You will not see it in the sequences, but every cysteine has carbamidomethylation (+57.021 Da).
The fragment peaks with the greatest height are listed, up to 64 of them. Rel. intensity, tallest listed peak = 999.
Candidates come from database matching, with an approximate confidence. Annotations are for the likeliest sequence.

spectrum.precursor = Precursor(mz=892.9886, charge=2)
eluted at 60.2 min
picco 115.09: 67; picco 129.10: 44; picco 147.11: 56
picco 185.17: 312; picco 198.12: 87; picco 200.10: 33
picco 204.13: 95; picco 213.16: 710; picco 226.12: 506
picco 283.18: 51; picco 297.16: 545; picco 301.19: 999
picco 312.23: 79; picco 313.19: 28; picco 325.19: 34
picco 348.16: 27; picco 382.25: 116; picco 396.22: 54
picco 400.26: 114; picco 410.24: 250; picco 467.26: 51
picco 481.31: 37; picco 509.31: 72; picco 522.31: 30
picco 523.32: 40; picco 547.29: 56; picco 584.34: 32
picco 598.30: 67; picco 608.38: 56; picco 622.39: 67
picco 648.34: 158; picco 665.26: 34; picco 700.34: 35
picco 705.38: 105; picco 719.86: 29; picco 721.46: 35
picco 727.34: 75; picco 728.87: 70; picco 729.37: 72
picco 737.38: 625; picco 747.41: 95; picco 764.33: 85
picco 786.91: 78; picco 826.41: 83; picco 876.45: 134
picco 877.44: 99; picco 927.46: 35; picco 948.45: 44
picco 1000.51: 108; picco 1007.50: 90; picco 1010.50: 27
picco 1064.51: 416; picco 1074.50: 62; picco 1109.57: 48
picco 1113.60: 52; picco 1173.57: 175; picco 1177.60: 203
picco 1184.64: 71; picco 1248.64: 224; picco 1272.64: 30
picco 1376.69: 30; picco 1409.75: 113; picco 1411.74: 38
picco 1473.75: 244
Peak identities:
147.11  y1
204.13  y2
301.19  y3
400.26  y4
547.29  y5
648.34  y6
747.41  y7
876.45  y8
1007.50  y9
1064.51  y10
1177.60  y11
1248.64  y12
1376.69  y13
1473.75  y14
737.38  y14++
786.91  y15++
213.16  b2
312.23  b3
608.38  b6
721.46  b7
129.10  y1-H2O
283.18  y3-H2O
382.25  y4-H2O
584.34  y6-CH4SO
1000.51  y10-CH4SO
1113.60  y11-CH4SO
1184.64  y12-CH4SO
1409.75  y14-CH4SO
705.38  y14-CH4SO++
728.87  y14-NH3++
185.17  a2
198.12  int. PQ-CO
200.10  int. QA
226.12  int. PQ
297.16  int. PQA
313.19  int. QAL
325.19  int. VPQ
348.16  int. VTM[Oxidation]
396.22  int. VPQA
410.24  int. PQAL
467.26  int. PQALG
598.30  int. PQALGM
729.37  y14-NH3++ iso1
Likeliest peptide: LVVPQALGMEVTM[Oxidation]VPGK
Match confidence: very high
Lower-ranked matches: none close
PTMs: oxidation on M13
Formula: C79H137N19O23S2
Explained intensity: 86%
Cleavages seen: 15 of 16
Organism: Homo sapiens
Measured neutral mass: 1783.963 Da
Order taken from the database: L1-V2

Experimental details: Sample source (organism): Homo sapiens. Note that fragmentation was by HCD.